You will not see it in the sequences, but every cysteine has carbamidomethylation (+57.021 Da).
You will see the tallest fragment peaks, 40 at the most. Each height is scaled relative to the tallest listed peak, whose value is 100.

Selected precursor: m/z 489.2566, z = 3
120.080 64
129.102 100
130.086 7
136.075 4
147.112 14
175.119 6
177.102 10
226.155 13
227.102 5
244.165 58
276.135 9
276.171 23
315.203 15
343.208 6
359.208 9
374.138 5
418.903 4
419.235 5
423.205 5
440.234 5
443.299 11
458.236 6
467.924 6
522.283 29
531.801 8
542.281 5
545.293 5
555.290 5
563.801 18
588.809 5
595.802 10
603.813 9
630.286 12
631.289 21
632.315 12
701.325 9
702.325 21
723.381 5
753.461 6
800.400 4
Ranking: {"FKM[Oxidation]PEM[Oxidation]NIKAPK": "99%"}
Modifications: oxidation on M3 and oxidation on M6
Bonds covered: 7 of 11
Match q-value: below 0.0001
From protein: AHNAK nucleoprotein (Ahnak, E9Q616)
Taxon: Mus musculus
Neutral mass: 1464.748 Da
Identified fragments: 147.112 y(1), 244.165 y(2), 315.203 y(3), 443.299 y(4), 522.283 y(9)++, 595.802 y(10)++, 440.234 y(11)+++, 276.171 b(2), 423.205 b(3), 129.102 y(1)-H2O, 130.086 y(1)-NH3, 226.155 y(2)-H2O, 753.461 y(7)-CH4SO, 563.801 y(10)-CH4SO++, 359.208 b(3)-CH4SO, 631.289 b(5)-H2O, 467.924 prec-CH4SO+++, 227.102 PE internal, 276.135 KM[Oxidation] internal, 374.138 M[Oxidation]PE internal, 120.080 Imm-F

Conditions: In terms of species, the sample is from Mus musculus. The sample: material: keratinocytes; genotype: Cre-inducible TurboID-MAP3K1 transgenic. The digestion used trypsin. Instrument: Orbitrap Eclipse (fragmentation by HCD).